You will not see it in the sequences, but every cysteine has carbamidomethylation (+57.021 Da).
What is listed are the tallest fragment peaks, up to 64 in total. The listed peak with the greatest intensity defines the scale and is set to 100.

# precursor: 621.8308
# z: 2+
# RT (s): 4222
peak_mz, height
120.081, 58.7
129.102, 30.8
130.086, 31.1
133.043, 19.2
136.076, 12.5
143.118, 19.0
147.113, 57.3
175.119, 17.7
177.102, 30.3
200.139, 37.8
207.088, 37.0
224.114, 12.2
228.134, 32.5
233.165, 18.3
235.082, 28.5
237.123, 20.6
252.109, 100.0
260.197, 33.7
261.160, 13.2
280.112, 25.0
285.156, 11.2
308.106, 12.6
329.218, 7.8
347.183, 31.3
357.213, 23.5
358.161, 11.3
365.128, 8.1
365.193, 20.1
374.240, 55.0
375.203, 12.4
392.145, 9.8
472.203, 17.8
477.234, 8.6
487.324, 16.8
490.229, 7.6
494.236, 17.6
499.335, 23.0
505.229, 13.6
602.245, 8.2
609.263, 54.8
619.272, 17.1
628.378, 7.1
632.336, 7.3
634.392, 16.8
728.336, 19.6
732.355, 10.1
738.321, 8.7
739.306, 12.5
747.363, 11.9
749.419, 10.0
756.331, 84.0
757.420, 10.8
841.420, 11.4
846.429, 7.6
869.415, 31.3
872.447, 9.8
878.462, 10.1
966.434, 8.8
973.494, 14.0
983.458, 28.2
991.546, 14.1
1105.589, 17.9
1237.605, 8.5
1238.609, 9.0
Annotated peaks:
147.11,y1
260.20,y2
374.24,y3
487.32,y4
634.39,y5
749.42,y6
878.46,y7
991.55,y8
1105.59,y9
252.11,b2
365.19,b3
494.24,b4
609.26,b5
756.33,b6
869.42,b7
983.46,b8
129.10,y1-H2O
130.09,y1-NH3
357.21,y3-NH3
235.08,b2-NH3
347.18,b3-H2O
738.32,b6-H2O
739.31,b6-NH3
966.43,b8-NH3
224.11,a2
728.34,a6
841.42,a7
200.14,NL-CO internal
228.13,NL internal
233.17,FI-CO internal
261.16,FI internal
358.16,LQ(+0.98)D internal
375.20,FIN internal
392.15,Q(+0.98)DF internal
472.20,NLQ(+0.98)D internal
490.23,DFIN internal
505.23,LQ(+0.98)DF internal
120.08,immonium F
Top candidate: HNLQ(+0.98)DFINIK - 99%
Mods: deamidation on Q4 | Chemical formula: C56H87N15O17 | Intensity explained: 73% | Bond coverage: 9 of 9 | Species: Homo sapiens | Observed mass: 1241.647 Da

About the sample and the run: Species sampled: Homo sapiens. Sample conditions: clinical group: histologically normal; time: fetal; material: brain; extract: basic reversed-phase peptide fractionation; method: basic reversed-phase fractionation, LTQ Orbitrap Elite; fraction: 21. The proteins underwent trypsin digestion. The fragments were produced by HCD.